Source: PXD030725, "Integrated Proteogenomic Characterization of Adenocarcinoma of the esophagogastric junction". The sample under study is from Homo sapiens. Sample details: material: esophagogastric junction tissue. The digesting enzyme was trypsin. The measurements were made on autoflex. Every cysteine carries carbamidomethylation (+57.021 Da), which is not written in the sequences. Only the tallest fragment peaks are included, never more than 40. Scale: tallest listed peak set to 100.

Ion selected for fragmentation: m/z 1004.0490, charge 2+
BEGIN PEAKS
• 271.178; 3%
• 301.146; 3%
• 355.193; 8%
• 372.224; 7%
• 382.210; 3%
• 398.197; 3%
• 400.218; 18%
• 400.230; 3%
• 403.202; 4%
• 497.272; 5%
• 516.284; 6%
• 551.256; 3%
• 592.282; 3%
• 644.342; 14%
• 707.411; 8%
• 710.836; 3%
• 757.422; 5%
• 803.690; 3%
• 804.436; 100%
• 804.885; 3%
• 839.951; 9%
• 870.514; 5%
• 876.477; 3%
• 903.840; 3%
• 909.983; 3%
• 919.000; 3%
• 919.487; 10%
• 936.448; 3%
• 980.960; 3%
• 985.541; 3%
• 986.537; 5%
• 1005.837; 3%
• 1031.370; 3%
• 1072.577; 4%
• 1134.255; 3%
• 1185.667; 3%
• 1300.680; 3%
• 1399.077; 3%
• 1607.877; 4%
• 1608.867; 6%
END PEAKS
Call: VASAAPPLDLSDLLQLNNR, probability 99%
Mods: none
Formula: C87H147N25O29
Theoretical neutral mass: 2006.0797 Da
Precursor error: +1.9 ppm
Share of listed intensity explained: 74%
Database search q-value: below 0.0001
Protein match: Inositol polyphosphate 5-phosphatase K (INPP5K, Q9BT40)
Location: 23-41
Taxon: Homo sapiens
Termini: one end was not made by the enzyme
Annotation:
BEGIN PEAKS
• 271.178; 3% "unknown"
• 301.146; 3% "unknown"
• 355.193; 8% "unknown"
• 372.224; 7% "a5"
• 382.210; 3% "b5-H2O"
• 398.197; 3% "unknown"
• 400.218; 18% "b5"
• 400.230; 3% "unknown"
• 403.202; 4% "y3"
• 497.272; 5% "b6"
• 516.284; 6% "y4"
• 551.256; 3% "unknown"
• 592.282; 3% "unknown"
• 644.342; 14% "y5"
• 707.411; 8% "b8"
• 710.836; 3% "unknown"
• 757.422; 5% "y6"
• 803.690; 3% "unknown"
• 804.436; 100% "y14++"
• 804.885; 3% "unknown"
• 839.951; 9% "y15++"
• 870.514; 5% "y7"
• 876.477; 3% "unknown"
• 903.840; 3% "unknown"
• 909.983; 3% "y17-H2O++"
• 919.000; 3% "y17++"
• 919.487; 10% "unknown"
• 936.448; 3% "unknown"
• 980.960; 3% "unknown"
• 985.541; 3% "y8"
• 986.537; 5% "unknown"
• 1005.837; 3% "unknown"
• 1031.370; 3% "unknown"
• 1072.577; 4% "y9"
• 1134.255; 3% "unknown"
• 1185.667; 3% "y10"
• 1300.680; 3% "y11"
• 1399.077; 3% "unknown"
• 1607.877; 4% "y14"
• 1608.867; 6% "y14 isotope"
END PEAKS